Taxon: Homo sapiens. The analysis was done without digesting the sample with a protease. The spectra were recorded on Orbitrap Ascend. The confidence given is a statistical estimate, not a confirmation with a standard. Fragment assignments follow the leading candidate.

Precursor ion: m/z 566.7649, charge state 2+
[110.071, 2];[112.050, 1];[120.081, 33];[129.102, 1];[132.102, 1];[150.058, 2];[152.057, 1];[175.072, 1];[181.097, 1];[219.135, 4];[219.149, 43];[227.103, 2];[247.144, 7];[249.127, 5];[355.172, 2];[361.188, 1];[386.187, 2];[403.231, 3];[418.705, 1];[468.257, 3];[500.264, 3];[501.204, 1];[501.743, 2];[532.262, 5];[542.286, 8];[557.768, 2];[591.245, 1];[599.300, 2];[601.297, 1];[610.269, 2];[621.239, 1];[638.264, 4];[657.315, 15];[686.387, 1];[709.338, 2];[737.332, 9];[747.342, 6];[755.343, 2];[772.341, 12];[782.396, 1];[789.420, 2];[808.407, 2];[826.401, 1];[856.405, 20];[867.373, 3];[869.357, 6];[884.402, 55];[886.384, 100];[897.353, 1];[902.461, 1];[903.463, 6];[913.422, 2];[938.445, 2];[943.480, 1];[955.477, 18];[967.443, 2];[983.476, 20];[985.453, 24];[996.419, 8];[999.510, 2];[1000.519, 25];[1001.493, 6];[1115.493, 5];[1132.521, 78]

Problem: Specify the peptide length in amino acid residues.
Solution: It contains 9 residues.

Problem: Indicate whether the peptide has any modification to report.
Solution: Modifications to report: none.

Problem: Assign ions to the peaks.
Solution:
  110.071 imm. H
  120.081 imm. F
  150.058 y1
  219.149 a2
  247.144 b2
  249.127 y2
  361.188 b3
  386.187 y3
  501.204 NDDR internal
  542.286 y4
  591.245 b5
  657.315 y5
  747.342 b6
  772.341 y6
  856.405 a7
  867.373 b7-NH3
  869.357 y7-NH3
  884.402 b7
  886.384 y7
  955.477 a8
  967.443 y8-H2O
  983.476 b8
  985.453 y8
  1132.521 parent

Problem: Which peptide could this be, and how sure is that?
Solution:
1. FVNDDRHVM: almost certain, 99%
Apparently also in the isolation window: MPNKQPESSL [z=2] - y1 132.102, y2 219.135, y5 532.262, b5 599.300, y8 902.461, y9 999.510